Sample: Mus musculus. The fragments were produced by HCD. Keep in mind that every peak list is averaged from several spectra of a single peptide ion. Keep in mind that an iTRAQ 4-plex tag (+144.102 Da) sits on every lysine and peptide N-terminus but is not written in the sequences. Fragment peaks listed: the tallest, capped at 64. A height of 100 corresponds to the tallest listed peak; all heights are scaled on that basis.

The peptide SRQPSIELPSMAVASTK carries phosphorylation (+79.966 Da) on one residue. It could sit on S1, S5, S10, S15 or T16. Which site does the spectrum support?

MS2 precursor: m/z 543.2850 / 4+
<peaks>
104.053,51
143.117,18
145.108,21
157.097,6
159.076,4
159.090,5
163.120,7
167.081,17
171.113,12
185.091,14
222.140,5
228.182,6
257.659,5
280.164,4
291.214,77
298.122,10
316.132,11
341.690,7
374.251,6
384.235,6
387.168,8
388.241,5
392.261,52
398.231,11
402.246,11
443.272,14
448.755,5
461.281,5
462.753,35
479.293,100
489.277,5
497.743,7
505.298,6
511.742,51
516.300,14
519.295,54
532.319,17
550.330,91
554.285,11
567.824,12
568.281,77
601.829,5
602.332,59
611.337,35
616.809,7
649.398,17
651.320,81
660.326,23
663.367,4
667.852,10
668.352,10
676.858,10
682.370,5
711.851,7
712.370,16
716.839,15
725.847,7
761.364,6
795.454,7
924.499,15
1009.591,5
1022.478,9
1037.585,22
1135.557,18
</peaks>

The modification is on S5: SRQPS(ph)IELPSMAVASTK. Fits S5, not S1: b2 at 388.241 and b3 at 516.300. The ions b7++ at 511.742, b8++ at 568.281 and b8 at 1135.557 fit S5 and not S10. There is a fit between y3 at 479.293, y4 at 550.330 and b8++ at 568.281 and S5, and none between y3 at 479.293, y4 at 550.330 and b8++ at 568.281 and S15.

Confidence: 99%
Matched peaks:
imm M	104.05
internal AV-CO	143.12
whole tag	145.11
internal PS-CO	157.10
internal AS	159.08
internal PS-H2O	167.08
internal AV	171.11
internal PS	185.09
y1	291.21
internal PSM-H2O	298.12
internal PSM	316.13
b5-H3PO4++	341.69
y2-H2O	374.25
internal PSMA	387.17
b2	388.24
y2	392.26
b6-H3PO4++	398.23
y3-H2O	461.28
b7-H3PO4++	462.75
y3	479.29
b7++	511.74
b3	516.30
b8-H3PO4++	519.30
y4-H2O	532.32
y4	550.33
b9-H3PO4++	567.82
b8++	568.28
b10-H3PO4++	611.34
b9++	616.81
y5	649.40
b10-H2O++	651.32
b10++	660.33
b11-H3PO4++	676.86
b5-H3PO4	682.37
b12-H3PO4++	712.37
b11-H2O++	716.84
b11++	725.85
b12++	761.36
b6-H3PO4	795.45
b7-H3PO4	924.50
b7	1022.48
b8-H3PO4	1037.59
b8	1135.56